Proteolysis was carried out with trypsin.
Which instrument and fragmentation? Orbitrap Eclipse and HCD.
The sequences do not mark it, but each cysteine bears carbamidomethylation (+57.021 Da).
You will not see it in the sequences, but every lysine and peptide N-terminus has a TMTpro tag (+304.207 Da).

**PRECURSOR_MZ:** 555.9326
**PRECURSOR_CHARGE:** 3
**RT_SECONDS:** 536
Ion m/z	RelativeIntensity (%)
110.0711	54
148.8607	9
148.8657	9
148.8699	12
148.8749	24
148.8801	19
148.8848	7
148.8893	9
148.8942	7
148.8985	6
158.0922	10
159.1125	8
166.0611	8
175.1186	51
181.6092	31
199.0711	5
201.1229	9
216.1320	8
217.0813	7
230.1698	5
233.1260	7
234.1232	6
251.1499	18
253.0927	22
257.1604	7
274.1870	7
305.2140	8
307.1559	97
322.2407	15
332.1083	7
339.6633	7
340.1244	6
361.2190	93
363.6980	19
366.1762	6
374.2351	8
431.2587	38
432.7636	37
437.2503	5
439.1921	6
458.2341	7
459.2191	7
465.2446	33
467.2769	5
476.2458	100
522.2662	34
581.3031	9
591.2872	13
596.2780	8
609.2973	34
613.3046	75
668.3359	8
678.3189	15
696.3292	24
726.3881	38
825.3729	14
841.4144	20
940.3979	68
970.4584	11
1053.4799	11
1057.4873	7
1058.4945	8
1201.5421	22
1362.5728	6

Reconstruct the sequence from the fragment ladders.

The neutral mass is 1664.776 Da for the 3+ precursor at m/z 555.9326.

We read the y series from the C-terminus, starting from water plus a proton (19.018):
y1 175.1186: +156.1008 = R
y2 274.1870: +99.0684 = V
y3 361.2190: +87.0320 = S
y4 476.2458: +115.0268 = D
y5 613.3046: +137.0588 = H
y6 726.3881: +113.0835 = L/I
y7 841.4144: +115.0263 = D
y8 970.4584: +129.0440 = E
y9 1057.4873: +87.0289 = S
y11 1201.5421: +144.0548 = tentatively G + S, order unknown
Going from the last y ion to the whole peptide (MH+): 464.24 = C(+57.02) with the terminal +304.21

Take a proton (1.007) as the start and read the b series from the N-terminus:
b1 465.2446: +464.2373 = C(+57.02) with the terminal +304.21
b2 522.2662: +57.0216 = G
b3 609.2973: +87.0311 = S
b4 696.3292: +87.0319 = S
b5 825.3729: +129.0437 = E
b6 940.3979: +115.0250 = D
b7 1053.4799: +113.0820 = L/I

Matched to CGSSEDLHDSVR, 1664.775 Da calc. The masses do not tell L from I, so that choice is not read from the ladders.

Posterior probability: 0.99
Labelled peaks:
y1: 175.1186
y2: 274.1870
y3: 361.2190
y4: 476.2458
y5: 613.3046
y5++: 307.1559
y6: 726.3881
y6++: 363.6980
y7: 841.4144
y8: 970.4584
y9: 1057.4873
y11: 1201.5421
b1: 465.2446
b2: 522.2662
b3: 609.2973
b4: 696.3292
b5: 825.3729
b6: 940.3979
b7: 1053.4799
y1-NH3: 158.0922
y2-NH3: 257.1604
y4-H2O: 458.2341
y4-NH3: 459.2191
y5-NH3: 596.2780
b3-H2O: 591.2872
b4-H2O: 678.3189
a1: 437.2503
a3: 581.3031
a4: 668.3359
internal-SE-H2O: 199.0711
internal-SE: 217.0813
internal-LH: 251.1499
internal-HD: 253.0927
internal-SED: 332.1083
internal-HDS: 340.1244
internal-DLH: 366.1762
internal-HDSV: 439.1921
immonium H: 110.0711
cleaved tag: 305.2140
y9 isotope: 1058.4945